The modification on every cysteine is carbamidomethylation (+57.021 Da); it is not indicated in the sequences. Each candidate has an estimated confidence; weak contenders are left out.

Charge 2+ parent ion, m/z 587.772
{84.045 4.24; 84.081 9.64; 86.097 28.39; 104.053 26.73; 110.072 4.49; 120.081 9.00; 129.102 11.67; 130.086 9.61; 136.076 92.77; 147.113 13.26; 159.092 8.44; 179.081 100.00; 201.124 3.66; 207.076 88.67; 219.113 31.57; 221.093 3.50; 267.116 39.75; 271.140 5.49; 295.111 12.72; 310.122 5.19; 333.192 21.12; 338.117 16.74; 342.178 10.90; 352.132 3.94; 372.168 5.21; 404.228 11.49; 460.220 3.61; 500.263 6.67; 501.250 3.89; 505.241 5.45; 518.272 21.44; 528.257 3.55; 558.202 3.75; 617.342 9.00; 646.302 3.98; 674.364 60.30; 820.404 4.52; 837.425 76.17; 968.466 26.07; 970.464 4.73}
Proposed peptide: (carb)-YMYGVNAWK (0.99)
Modifications: carbamylation on the N-terminus
Calculated monoisotopic mass: 1173.5277 Da
Cleavages seen: 8 of 8
Protein: Zinc finger MYM-type protein 4 (ZMYM4, Q5VZL5)
Taxon: Homo sapiens
Observed mass: 1173.529 Da
Peak annotations: 84.081 = K-NH3 immonium, 104.053 = M immonium, 129.102 = y1-H2O, 130.086 = y1-NH3, 136.076 = Y immonium, 147.113 = y1, 159.092 = W immonium, 179.081 = a1, 207.076 = b1, 221.093 = int(YG), 267.116 = int(MY-CO), 271.140 = int(GVN), 295.111 = int(MY), 310.122 = a2, 333.192 = y2, 338.117 = b2, 342.178 = int(GVNA), 352.132 = int(MYG), 372.168 = int(NAW), 404.228 = y3, 500.263 = y4-H2O, 501.250 = y4-NH3, 518.272 = y4, 558.202 = b4, 617.342 = y5, 674.364 = y6, 820.404 = y7-NH3, 837.425 = y7, 968.466 = y8

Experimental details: The sample comes from Homo sapiens. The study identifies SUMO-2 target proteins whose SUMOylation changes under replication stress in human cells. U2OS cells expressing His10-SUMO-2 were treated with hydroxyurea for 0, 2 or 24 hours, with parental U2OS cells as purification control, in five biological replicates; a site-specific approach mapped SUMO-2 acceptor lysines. Sample details: strain: U2OS; treatment: hydroxyurea; time: 24 h; extract: His10-SUMO-2 conjugate purification (denaturing). Protease: trypsin. Fragmentation type: HCD.